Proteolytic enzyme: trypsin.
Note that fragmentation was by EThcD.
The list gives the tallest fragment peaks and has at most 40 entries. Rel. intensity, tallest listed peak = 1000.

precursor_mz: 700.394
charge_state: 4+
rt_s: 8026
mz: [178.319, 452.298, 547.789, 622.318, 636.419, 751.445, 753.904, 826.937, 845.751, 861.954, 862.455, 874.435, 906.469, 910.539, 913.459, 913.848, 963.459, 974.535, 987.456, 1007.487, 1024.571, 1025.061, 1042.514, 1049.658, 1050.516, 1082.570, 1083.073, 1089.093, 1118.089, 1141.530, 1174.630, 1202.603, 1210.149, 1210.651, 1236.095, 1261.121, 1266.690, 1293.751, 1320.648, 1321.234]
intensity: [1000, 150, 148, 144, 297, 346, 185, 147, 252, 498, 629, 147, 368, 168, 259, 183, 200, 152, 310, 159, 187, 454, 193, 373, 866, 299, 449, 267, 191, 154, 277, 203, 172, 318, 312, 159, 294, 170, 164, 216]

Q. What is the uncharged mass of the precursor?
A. By the relation M = (m/z − 1.00728) × 4, M is 2797.547 Da.

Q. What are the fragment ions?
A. 861.954 -> y15 2+ | 547.789 -> z9 2+ | 753.904 -> z13 2+ | 974.535 -> z17 2+ | 1025.061 -> z18 2+ +T | 1082.570 -> z19 2+ +D | 1118.089 -> z20 2+ +A | 1174.630 -> z21 2+ +L | 1210.149 -> z22 2+ +A | 1266.690 -> z23 2+ +I | 452.298 -> c4 | 636.419 -> c6 +LA | 751.445 -> c7 +D | 1293.751 -> c12 | 1024.571 -> c19 2+ | 1089.093 -> c20 2+ +E | 1321.234 -> c24 2+ | 862.455 -> y15 2+ iso1 | 1083.073 -> z19 2+ iso1 | 1210.651 -> z22 2+ iso1

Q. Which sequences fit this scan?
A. HIIALADTLKAEELLGLDNETILHR
Confidence: firm, 99%
Not ruled out: none in contention